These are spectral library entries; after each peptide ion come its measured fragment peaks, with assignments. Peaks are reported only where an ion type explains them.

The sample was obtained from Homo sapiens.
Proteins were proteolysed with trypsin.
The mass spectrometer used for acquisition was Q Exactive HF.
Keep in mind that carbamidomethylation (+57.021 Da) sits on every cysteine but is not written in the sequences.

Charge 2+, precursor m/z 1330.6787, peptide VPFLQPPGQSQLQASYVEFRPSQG
1. 120.081	12 [imm F]
2. 169.134	7 [a2+]
3. 197.129	11 [b2+]
4. 217.134	8 [internal PF-CO]
5. 242.150	7 [internal LQ]
6. 245.129	15 [internal PF]
7. 344.198	17 [b3+]
8. 358.213	15 [internal PFL]
9. 429.288	8 [a4+]
10. 457.281	14 [b4+]
11. 486.271	29 [internal PFLQ]
12. 557.345	6 [a5+]
13. 585.340	30 [b5+]
14. 691.354	11 [y6+]
15. 820.392	8 [y7+]
16. 989.976	5 [y18++]
17. 1030.006	9 [y19-NH3++]
18. 1038.516	100 [y19++]
19. 1082.543	6 [y9+]
20. 1093.541	6 [y20-H2O++]
21. 1169.559	9 [y10+]
22. 1240.593	11 [y11+]
23. 1368.639	8 [y12+]
24. 1481.738	6 [y13+]
25. 1696.819	9 [y15+]
26. 1978.962	11 [y18+]
27. 2076.020	46 [y19+]
Probability: 0.99

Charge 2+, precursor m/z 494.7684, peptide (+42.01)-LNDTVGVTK
1. 128.107	100 [a1+]
2. 129.102	42 [y1-H2O+]
3. 130.086	13 [y1-NH3+]
4. 147.113	23 [y1+]
5. 248.161	26 [y2+]
6. 258.144	7 [internal TVG]
7. 373.175	7 [internal DTVG]
8. 404.251	24 [y4+]
9. 503.320	12 [y5+]
10. 604.370	11 [y6+]
11. 719.395	19 [y7+]
12. 816.414	8 [y8-NH3+]
13. 833.436	20 [y8+]
Probability: 0.90